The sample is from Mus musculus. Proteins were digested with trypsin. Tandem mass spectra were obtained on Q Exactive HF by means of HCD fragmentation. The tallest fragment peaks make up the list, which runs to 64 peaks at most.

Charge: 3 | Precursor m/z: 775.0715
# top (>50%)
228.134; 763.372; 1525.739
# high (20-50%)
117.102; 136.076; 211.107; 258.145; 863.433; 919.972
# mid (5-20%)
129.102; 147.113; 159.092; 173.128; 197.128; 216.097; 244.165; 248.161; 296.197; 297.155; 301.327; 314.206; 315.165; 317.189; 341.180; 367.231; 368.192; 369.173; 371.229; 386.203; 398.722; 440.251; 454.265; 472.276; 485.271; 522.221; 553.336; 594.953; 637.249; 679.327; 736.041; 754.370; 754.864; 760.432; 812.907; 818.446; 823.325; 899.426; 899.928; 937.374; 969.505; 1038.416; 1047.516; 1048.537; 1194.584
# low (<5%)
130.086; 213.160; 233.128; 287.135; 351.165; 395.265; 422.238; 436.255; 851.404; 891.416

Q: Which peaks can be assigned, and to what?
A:
147.113 y(1)
248.161 y(2)
818.446 y(7)
1047.516 y(9)
1194.584 y(10)
679.327 y(11)^2
1525.739 y(13)
763.372 y(13)^2
812.907 y(14)^2
863.433 y(15)^2
919.972 y(16)^2
969.505 y(17)^2
1048.537 y(19)^2
228.134 b(2)
315.165 b(3)
386.203 b(4)
485.271 b(5)
129.102 y(1)-H2O
130.086 y(1)-NH3
754.370 y(13)-H2O^2
754.864 y(13)-NH3^2
211.107 b(2)-NH3
297.155 b(3)-H2O
368.192 b(4)-H2O
369.173 b(4)-NH3
197.128 internal VP
213.160 internal VI
216.097 internal QS
258.145 internal SAV
287.135 internal QSA
296.197 internal VIT-H2O
314.206 internal VIT
371.229 internal SAVI
136.076 imm Y

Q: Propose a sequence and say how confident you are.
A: VQSAVITVPAYFNDSQRQATK (prob. 99%)

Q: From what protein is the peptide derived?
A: Heat shock-related 70 kDa protein 2 (Hspa2, P17156), residues 140 to 160 (not unique: other genes encoding it, 1).